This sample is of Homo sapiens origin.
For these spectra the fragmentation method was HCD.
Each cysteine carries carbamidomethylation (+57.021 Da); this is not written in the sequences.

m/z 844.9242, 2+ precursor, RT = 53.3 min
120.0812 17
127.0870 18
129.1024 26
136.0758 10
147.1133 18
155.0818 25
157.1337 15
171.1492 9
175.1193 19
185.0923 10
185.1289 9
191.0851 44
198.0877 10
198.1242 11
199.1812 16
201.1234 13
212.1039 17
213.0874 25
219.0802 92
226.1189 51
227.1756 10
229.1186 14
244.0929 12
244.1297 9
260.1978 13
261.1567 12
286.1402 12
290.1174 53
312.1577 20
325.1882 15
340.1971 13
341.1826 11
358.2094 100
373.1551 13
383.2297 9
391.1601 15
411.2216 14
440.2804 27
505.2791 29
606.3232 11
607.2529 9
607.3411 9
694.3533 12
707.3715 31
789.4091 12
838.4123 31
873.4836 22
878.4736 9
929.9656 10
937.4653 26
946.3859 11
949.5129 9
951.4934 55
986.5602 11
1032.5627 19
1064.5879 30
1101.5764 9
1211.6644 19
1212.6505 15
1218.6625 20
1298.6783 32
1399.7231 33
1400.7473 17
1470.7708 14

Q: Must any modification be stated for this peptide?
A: Yes, this peptide carries oxidation on M1.

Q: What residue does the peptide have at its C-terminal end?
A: Lysine [K].

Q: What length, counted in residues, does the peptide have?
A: 15 amino acid residues.

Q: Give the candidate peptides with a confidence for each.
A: M[+15.9949]AATSFILMTTFPNK (prob. 0.99)

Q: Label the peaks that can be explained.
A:
120.0812,imm(F)
129.1024,y1-H2O
147.1133,y1
155.0818,b2-CH4SO
191.0851,a2
199.1812,int IL-CO
212.1039,int PN
219.0802,b2
226.1189,b3-CH4SO
227.1756,int IL
244.1297,y2-NH3
261.1567,y2
290.1174,b3
340.1971,y3-H2O
341.1826,y3-NH3
358.2094,y3
373.1551,b4-H2O
391.1601,b4
505.2791,y4
606.3232,y5
607.2529,b6-H2O
707.3715,y6
838.4123,y7
951.4934,y8
1064.5879,y9
1211.6644,y10
1298.6783,y11
1399.7231,y12
1470.7708,y13

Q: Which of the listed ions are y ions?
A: y1, y2, y3, y4, y5, y6, y7, y8, y9, y10, y11, y12 and y13.

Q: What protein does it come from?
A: NSFL1 cofactor p47 (NSFL1C, Q9UNZ2), residues 332 to 346.